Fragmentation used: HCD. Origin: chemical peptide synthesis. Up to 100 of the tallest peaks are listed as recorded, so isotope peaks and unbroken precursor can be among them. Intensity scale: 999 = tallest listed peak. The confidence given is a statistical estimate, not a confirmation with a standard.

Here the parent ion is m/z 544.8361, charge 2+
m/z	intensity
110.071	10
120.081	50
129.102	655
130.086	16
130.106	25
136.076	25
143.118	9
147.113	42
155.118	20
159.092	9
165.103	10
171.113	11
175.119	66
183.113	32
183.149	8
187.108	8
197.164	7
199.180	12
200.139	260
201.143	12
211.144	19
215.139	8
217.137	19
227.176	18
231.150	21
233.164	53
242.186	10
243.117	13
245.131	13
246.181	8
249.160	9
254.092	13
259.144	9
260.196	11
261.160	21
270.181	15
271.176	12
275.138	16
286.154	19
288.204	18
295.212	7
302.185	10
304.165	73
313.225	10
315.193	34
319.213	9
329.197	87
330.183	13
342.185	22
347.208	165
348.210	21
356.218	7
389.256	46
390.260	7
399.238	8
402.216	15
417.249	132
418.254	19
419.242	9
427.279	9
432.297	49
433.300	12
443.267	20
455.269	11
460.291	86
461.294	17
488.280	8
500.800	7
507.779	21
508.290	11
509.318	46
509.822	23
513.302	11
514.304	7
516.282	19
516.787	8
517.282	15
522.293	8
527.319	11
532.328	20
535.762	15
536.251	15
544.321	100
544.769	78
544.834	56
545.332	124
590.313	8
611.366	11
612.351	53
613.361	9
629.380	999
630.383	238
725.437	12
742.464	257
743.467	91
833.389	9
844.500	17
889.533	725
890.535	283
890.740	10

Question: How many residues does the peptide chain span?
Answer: 9 residues long.

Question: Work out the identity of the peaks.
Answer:
175.12: y1 +R
288.20: y2 +I
419.24: y3 +M
532.33: y4 +L
629.38: y5 +P
315.19: y5(2+)
742.46: y6 +I
889.53: y7 +F
509.32: y8(2+) +K
200.14: b2 +AK
347.21: b3 +F
460.29: b4 +I
271.18: y2-NH3
402.22: y3-NH3
612.35: y5-NH3
725.44: y6-NH3
500.80: y8-NH3(2+)
183.11: b2-NH3
329.20: b3-H2O
330.18: b3-NH3
443.27: b4-NH3
319.21: a3
432.30: a4
544.83: prec(2+)
183.15: internal IP-CO
211.14: internal IP
217.14: internal LM-CO
233.16: internal FI-CO
245.13: internal LM
261.16: internal FI
342.19: internal PLM
389.26: internal KFI
455.27: internal IPLM
120.08: immonium F
201.14: b2 13C
348.21: b3 13C
390.26: internal KFI 13C
433.30: a4 13C
461.29: b4 13C
509.82: y8(2+) 13C
630.38: y5 13C
743.47: y6 13C
890.54: y7 13C

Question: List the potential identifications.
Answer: AKFIPLMIR
Certainty: almost certain
Next best: -

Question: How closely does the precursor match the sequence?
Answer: Calculation gives m/z 544.8361, hence an error of 0.0 ppm.